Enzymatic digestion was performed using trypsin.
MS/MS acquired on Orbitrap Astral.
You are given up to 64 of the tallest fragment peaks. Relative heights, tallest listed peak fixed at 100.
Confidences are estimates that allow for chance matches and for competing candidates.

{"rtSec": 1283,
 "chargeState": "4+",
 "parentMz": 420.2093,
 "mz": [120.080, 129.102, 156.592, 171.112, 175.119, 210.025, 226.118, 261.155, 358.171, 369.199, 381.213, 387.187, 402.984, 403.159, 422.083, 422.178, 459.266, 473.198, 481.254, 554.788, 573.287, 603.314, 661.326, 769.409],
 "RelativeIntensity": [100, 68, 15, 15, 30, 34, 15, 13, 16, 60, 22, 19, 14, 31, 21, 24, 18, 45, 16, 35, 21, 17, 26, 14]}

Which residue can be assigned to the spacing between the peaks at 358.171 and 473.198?
The step is 115.027; aspartate (D) has residue mass 115.027 and matches it.

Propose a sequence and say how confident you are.
DKNDPFKLM(ox)GFGHR (high, 99%)

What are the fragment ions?
175.12 y1; 156.59 y2^2; 369.20 y3; 573.29 y5; 481.25 y8^2; 554.79 y9^2; 603.31 y10^2; 358.17 b3; 473.20 b4; 769.41 y7-CH4SO; 226.12 b2-H2O; 120.08 Imm-F

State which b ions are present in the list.
b3 and b4.

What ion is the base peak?
What appears at m/z 120.080 is Imm-F, namely the immonium ion of phenylalanine.

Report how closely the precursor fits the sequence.
Referenced to the computed m/z of 420.2096, the error is -0.7 ppm.

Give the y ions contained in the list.
y1, y2, y3, y5, y8, y9 and y10.